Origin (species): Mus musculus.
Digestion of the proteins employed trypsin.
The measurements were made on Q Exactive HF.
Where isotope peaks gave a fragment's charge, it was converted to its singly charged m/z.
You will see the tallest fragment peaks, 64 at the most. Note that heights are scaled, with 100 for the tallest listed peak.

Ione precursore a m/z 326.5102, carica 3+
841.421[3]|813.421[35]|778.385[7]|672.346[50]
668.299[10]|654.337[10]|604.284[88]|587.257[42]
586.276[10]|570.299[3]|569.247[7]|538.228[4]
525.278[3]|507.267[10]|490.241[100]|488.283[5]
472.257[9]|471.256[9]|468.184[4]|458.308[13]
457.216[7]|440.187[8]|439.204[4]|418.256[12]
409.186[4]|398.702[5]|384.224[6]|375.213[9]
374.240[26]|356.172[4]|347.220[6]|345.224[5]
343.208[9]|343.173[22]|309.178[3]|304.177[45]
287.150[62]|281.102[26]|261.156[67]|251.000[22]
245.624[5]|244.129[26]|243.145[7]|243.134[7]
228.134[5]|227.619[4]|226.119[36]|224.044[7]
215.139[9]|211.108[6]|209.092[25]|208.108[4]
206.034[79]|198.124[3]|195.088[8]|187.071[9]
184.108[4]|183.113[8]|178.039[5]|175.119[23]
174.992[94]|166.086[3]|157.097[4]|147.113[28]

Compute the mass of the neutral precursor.
It comes to 976.509 Da, via (m/z − 1.00728) × 3.

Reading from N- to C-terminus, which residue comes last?
Lysine, i.e. K.

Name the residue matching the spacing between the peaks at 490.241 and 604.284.
With a residue mass of 114.043, asparagine (N) matches the gap of 114.043.

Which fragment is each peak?
y1 +K 147.113
y2 +N 261.156
y3 +L 374.240
y4 +N 488.283
b2 +FR 304.177
b3 +A 375.213
b4 +D 490.241
b4++ 245.624
b5 +N 604.284
y2-H2O 243.145
y2-NH3 244.129
y4-NH3 471.256
y7-NH3 813.421
b2-NH3 287.150
b5-H2O 586.276
b5-NH3 587.257
a3 347.220
int(AD) 187.071
int(NL) 228.134
int(RAD) 343.173
int(RADN) 457.216

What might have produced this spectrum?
{"FRADNLNK": "high, 99%"}

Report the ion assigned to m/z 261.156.
The ion at m/z 261.156 is y2, corresponding to the last 2 residues (NK), charge 1+.

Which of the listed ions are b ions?
b2, b3, b4 and b5.

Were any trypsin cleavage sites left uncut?
Cleavage was missed after R2, for a total of 1.

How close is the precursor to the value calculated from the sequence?
Using the theoretical m/z of 326.5103, one obtains an error of -0.3 ppm.